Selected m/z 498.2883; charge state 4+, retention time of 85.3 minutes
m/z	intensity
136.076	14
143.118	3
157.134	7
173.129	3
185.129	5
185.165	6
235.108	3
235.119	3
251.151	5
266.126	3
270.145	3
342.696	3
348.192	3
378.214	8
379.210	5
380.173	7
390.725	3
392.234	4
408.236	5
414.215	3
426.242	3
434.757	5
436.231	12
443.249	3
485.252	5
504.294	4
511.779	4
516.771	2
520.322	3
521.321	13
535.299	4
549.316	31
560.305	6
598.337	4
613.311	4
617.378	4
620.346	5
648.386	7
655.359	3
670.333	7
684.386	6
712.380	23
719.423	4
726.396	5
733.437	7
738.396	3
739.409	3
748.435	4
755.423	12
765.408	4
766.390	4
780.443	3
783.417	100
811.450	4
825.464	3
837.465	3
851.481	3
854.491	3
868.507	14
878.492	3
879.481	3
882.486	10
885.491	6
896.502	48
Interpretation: LSSLIILMPHHVEPLER[Label:13C(6)]
Assignment confidence: 50%
Assignments:
136.076	14	n/a
143.118	3	n/a
157.134	7	n/a
173.129	3	a2+
185.129	5	n/a
185.165	6	n/a
235.108	3	n/a
235.119	3	n/a
251.151	5	n/a
266.126	3	n/a
270.145	3	b3-H2O+
342.696	3	n/a
348.192	3	n/a
378.214	8	n/a
379.210	5	n/a
380.173	7	n/a
390.725	3	n/a
392.234	4	n/a
408.236	5	n/a
414.215	3	n/a
426.242	3	n/a
434.757	5	n/a
436.231	12	n/a
443.249	3	y7++
485.252	5	n/a
504.294	4	n/a
511.779	4	y8++
516.771	2	n/a
520.322	3	y4+
521.321	13	n/a
535.299	4	n/a
549.316	31	n/a
560.305	6	y9++
598.337	4	n/a
613.311	4	n/a
617.378	4	n/a
620.346	5	n/a
648.386	7	n/a
655.359	3	n/a
670.333	7	n/a
684.386	6	n/a
712.380	23	n/a
719.423	4	n/a
726.396	5	n/a
733.437	7	n/a
738.396	3	n/a
739.409	3	n/a
748.435	4	y6+
755.423	12	n/a
765.408	4	n/a
766.390	4	n/a
780.443	3	n/a
783.417	100	n/a
811.450	4	n/a
825.464	3	n/a
837.465	3	n/a
851.481	3	n/a
854.491	3	n/a
868.507	14	n/a
878.492	3	n/a
879.481	3	n/a
882.486	10	n/a
885.491	6	y7+
896.502	48	b16-H2O++

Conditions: The sample is from Homo sapiens. Sample conditions: material: nucleus pulposus; clinical group: adolescent idiopathic scoliosis (young, non-degenerated); treatment: ex vivo explant culture with heavy arginine and lysine in hypoxia (1% oxygen); time: 7 days; medium: arginine- and lysine-free alpha-MEM with 10% dialysed FBS, Arg6 and Lys4. The protein sample was treated with trypsin for digestion. The measurements used Orbitrap Fusion Lumos as the mass spectrometer and HCD for fragmentation.